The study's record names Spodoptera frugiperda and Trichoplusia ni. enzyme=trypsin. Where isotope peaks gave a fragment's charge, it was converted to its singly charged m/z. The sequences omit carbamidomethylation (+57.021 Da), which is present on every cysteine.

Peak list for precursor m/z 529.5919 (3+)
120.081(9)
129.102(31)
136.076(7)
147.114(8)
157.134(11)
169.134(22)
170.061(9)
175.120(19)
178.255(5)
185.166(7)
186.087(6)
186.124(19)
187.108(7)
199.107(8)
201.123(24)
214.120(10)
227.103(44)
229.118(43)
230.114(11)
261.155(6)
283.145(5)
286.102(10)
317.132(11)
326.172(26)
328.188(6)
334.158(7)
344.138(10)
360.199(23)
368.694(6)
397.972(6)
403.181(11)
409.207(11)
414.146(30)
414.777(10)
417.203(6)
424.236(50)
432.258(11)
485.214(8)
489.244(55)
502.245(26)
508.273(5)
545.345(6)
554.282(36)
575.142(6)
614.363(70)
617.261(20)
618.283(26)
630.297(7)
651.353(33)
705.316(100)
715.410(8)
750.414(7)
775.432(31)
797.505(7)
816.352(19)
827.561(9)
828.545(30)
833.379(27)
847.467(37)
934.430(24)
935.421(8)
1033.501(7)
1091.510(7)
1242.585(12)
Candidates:
* LDVPEVTQSEEGQR [0.99]
PTMs: none | Bonds covered: 10 of 13 | Order not shown by the fragments: L1-D2, P4-E5, G12-Q13
Fragment annotation:
- 175.120: y1
- 201.123: a2
- 229.118: b2
- 326.172: VPE internal
- 328.188: b3
- 360.199: y3
- 489.244: y4
- 554.282: b5
- 618.283: y5
- 630.297: y11^2+
- 705.316: y6
- 816.352: y7-17
- 833.379: y7
- 934.430: y8
- 1033.501: y9